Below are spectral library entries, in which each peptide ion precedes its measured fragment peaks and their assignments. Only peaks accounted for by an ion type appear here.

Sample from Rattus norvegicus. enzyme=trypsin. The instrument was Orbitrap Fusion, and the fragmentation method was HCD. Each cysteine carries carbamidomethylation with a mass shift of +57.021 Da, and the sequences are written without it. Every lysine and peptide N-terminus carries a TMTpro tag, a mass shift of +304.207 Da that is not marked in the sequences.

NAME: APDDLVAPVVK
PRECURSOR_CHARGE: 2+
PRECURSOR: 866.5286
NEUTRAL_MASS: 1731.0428
m/e | Rel. Int. | ion
197.129 | 4 | internal-PV
268.166 | 3 | internal-VAP
305.214 | 29 | cleaved tag
328.114 | 15 | internal-PDD
348.257 | 32 | a1
376.252 | 100 | b1
441.198 | 10 | internal-PDDL
451.320 | 48 | y1
540.267 | 5 | internal-PDDLV
550.389 | 23 | y2
588.331 | 13 | b3
611.303 | 7 | internal-PDDLVA
649.457 | 3 | y3
703.358 | 40 | b4
746.510 | 67 | y4
788.447 | 3 | a5
800.521 | 4 | y5-NH3
816.442 | 25 | b5
817.547 | 28 | y5
887.515 | 4 | a6
915.511 | 24 | b6
916.614 | 5 | y6
986.548 | 26 | b7
1029.696 | 4 | y7
1182.666 | 3 | b9
1356.803 | 6 | y10
Conf.: 0.99

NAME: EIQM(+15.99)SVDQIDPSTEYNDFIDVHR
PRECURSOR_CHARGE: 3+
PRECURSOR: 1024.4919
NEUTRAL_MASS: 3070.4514
m/e | Rel. Int. | ion
175.119 | 61 | y1
302.135 | 15 | internal-SVD
305.214 | 66 | cleaved tag
312.178 | 32 | y2
406.262 | 20 | a1
411.246 | 83 | y3
415.182 | 14 | internal-PSTE
434.257 | 84 | b1
526.273 | 16 | y4
547.341 | 81 | b2
647.405 | 15 | a3
675.399 | 100 | b3
786.426 | 69 | y6
822.435 | 41 | b4
891.455 | 22 | b5-H2O
901.452 | 21 | y7
909.466 | 28 | b5
1008.535 | 15 | b6
1015.494 | 34 | y8
1123.562 | 20 | b7
1178.558 | 25 | y9
1179.563 | 25 | y9 iso1
1251.617 | 19 | b8
1307.604 | 22 | y10
1592.731 | 25 | y13
1593.736 | 44 | y13 iso1
Conf.: 0.99